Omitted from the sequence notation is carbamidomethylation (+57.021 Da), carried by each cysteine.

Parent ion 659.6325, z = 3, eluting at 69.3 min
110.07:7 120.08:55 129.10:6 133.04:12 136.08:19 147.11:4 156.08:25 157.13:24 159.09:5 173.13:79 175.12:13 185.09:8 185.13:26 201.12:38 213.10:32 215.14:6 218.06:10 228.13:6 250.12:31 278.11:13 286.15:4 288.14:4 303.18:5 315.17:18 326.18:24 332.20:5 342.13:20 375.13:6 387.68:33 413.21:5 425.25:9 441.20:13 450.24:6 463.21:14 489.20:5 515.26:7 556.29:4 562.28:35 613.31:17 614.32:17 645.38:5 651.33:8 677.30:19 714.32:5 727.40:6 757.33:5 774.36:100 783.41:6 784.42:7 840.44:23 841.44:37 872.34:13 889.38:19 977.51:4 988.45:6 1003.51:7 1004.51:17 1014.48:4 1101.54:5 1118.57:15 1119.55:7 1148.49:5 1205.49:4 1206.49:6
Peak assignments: {"y1 +R": 175.12, "y2 +Q": 303.18, "y3 +C": 463.21, "y4 +V": 562.28, "y5 +D": 677.30, "y6 +P": 774.36, "y6++": 387.68, "y7 +D": 889.38, "y8 +V": 988.45, "y10 +GC": 1205.49, "b2 +AL": 185.13, "b3 +F": 332.20, "y2-NH3": 286.15, "y6-NH3": 757.33, "a2": 157.13, "int. PDE": 342.13, "int. CVD": 375.13, "int. PDEV": 441.20, "int. FPDE": 489.20, "F immonium": 120.08, "C(cam) immonium": 133.04, "y10 iso1": 1206.49}
Putative peptide: ALFPDEVGCVDPDVCQR
Probability correct: 99%
PTMs: only the fixed ones
Calculated mass: 1975.8768 Da
Precursor error: -0.6 ppm
Intensity explained: 43%
Cleavages seen: 11 of 16
Protein: Sodium/glucose cotransporter 4 (SLC5A9, Q2M3M2)
Organism: Homo sapiens
Precursor neutral mass: 1975.876 Da
Order not fixed by the main ion series: A1-L2, P4-V7, G8-C9

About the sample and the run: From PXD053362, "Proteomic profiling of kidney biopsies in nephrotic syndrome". Species of origin: Homo sapiens. Sample conditions: material: laser-microdissected kidney biopsy tissue (FFPE); clinical group: idiopathic nephrotic syndrome. Enzymatic digestion was performed using trypsin. Acquisition: HCD on Orbitrap Exploris 480.